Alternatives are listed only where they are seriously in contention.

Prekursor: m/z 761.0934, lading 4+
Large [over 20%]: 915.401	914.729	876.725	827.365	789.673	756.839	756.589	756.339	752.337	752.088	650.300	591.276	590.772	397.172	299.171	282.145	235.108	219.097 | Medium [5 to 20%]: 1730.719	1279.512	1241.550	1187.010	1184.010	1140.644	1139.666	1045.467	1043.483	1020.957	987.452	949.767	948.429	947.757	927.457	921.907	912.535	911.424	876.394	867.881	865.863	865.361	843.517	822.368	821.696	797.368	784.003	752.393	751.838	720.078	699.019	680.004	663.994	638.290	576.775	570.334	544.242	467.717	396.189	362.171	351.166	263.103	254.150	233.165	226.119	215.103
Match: QAVDFLSNEGHIYSTVDDDHFKSTDAE picked at isotope +1
Confidence: 90%
PTMs: none
Molecular formula: C131H190N34O50
Share of listed intensity explained: 65%
Precursor neutral mass: 3040.344 Da (M+1 peak)
Interpreted peaks: VD internal 215.103, y2 219.097, DF-CO internal 235.108, DF internal 263.103, b3-NH3 282.145, b3 299.171, VDF internal 362.171, b4-H2O 396.189, b4-NH3 397.172, y8^2 467.717, b5-NH3 544.242, b11-H2O^2 590.772, b11-H2O^2 M+1 591.276, y6 650.300, p-H2O^4 756.339, p-NH3^4 756.589, p-NH3^4 M+1 756.839, y21^3 789.673, y7 797.368, y22^3 827.365, y15^2 865.361, y15^2 M+1 865.863, y23^3 876.394, y23^3 M+1 876.725, y24^3 914.729, y16^2 921.907, y25^3 947.757, b9-NH3 987.452, b10-H2O 1043.483, y21^2 1184.010, y11 1279.512

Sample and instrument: Source species: Homo sapiens. Sample conditions: strain: A549; material: cells; treatment: TNF-alpha; extract: FLAG-TNF receptor complex pull-down, in-gel digestion; method: SILAC labelling; fraction: 7. Method used for fragmentation: HCD.